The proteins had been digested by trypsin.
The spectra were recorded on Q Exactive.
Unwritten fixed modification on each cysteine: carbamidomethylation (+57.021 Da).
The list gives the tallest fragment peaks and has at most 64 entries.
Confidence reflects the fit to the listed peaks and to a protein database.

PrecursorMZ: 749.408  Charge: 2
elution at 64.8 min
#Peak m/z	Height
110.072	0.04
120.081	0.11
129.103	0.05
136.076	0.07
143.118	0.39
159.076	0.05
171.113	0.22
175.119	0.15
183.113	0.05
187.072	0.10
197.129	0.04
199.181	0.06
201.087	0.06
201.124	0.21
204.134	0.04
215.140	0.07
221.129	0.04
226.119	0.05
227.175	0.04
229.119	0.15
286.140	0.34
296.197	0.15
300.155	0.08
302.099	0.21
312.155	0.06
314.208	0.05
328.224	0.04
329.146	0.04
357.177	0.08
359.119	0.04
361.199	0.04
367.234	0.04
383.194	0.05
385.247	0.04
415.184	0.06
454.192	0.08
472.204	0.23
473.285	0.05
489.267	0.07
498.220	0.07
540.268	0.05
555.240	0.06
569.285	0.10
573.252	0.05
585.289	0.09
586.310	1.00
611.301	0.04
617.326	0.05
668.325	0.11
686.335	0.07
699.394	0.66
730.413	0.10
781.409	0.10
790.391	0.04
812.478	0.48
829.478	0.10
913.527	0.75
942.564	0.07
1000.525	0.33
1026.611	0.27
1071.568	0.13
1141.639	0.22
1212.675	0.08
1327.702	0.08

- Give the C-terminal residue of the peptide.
  Arginine, written R.

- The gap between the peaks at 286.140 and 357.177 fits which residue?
  The gap equals 71.037 and corresponds to alanine (A), which has a residue mass of 71.037.

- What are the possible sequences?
  GIDADLTILPQWR, probability 0.99

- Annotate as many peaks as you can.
  y4 586.310, y7 913.527, y5 699.394, y6 812.478, a2 143.118, b3 286.140, y8 1026.611, b5 472.204, y9 1141.639, b2 171.113, int(ID-CO) 201.124, int(DAD) 302.099, int(ID) 229.119, y1 175.119, b7-H2O 668.325, y4-NH3 569.285, int(DA) 187.072, b8-H2O 781.409, b6 585.289, int(IDA) 300.155, y11 1327.702, b5-H2O 454.192, b4 357.177, y10 1212.675, b7 686.335, int(LT) 215.140, int(IDAD) 415.184, int(IL-CO) 199.181, int(DA-CO) 159.076, int(PQ) 226.119, int(LT-H2O) 197.129, y2 361.199, int(LTI) 328.224, int(IL) 227.175

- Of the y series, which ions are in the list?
  y1, y2, y4, y5, y6, y7, y8, y9, y10 and y11.

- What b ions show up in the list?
  b2, b3, b4, b5, b6 and b7.